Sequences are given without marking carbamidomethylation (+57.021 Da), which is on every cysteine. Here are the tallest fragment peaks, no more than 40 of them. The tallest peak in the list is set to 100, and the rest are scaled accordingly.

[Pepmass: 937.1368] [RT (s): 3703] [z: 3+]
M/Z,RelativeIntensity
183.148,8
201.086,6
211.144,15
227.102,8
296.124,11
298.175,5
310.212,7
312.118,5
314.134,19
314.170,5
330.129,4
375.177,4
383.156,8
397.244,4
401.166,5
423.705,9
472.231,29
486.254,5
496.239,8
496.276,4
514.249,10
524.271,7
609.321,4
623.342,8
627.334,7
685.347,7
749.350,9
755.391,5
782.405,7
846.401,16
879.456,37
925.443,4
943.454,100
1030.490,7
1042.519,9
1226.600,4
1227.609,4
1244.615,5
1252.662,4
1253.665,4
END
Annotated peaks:
y7: 749.350
y7^2+: 375.177
y8 +P: 846.401
y8^2+: 423.705
y9 +P: 943.454
y9^2+: 472.231
y10 +V: 1042.519
y12 +PI: 1252.662
b2 +EA: 201.086
b3 +E: 330.129
b4 +A: 401.166
b5 +L: 514.249
b6 +L: 627.334
b7 +Q: 755.391
b10 +SMG: 1030.490
b12 +LT: 1244.615
y7-64: 685.347
y8-64: 782.405
y9-64: 879.456
y9-18: 925.443
b3-18: 312.118
b4-18: 383.156
b5-18: 496.239
b6-18: 609.321
b12-18: 1226.600
a5: 486.254
PI-28 internal: 183.148
PI internal: 211.144
PE internal: 227.102
PES-18 internal: 296.124
SPI internal: 298.175
PIV internal: 310.212
PES internal: 314.134
EAL internal: 314.170
SPIV internal: 397.244
PESPI internal: 524.271
PESPIV internal: 623.342
b12-18 M+1: 1227.609
y12 M+1: 1253.665
Interpretation: EAEALLQSMGLTPESPIVPPPM[Oxidation]SPSSK - 0.99
PTMs: oxidation on M22; Chemical formula: C122H201N29O42S2; Monoisotopic mass: 2808.3925 Da; Precursor error: -1.4 ppm; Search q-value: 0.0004; Protein's organism: Homo sapiens; Precursor neutral mass: 2808.389 Da; Order not shown by the fragments: E1-A2, S8-G10, L11-T12, P13-S15, P16-I17, P21-K27

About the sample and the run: This sample is of Homo sapiens origin. Conditions of this sample: run type: fraction series; material: purified dynactin complex from brain; treatment: BS3 crosslinking; dose: 1.5 mM BS3; time: 2 hours crosslinking at 4 °C; extract: peptide size exclusion crosslink enrichment; fraction: SEC fraction 10. The proteins had been digested by trypsin. Mass spectrometer: Orbitrap Fusion Lumos.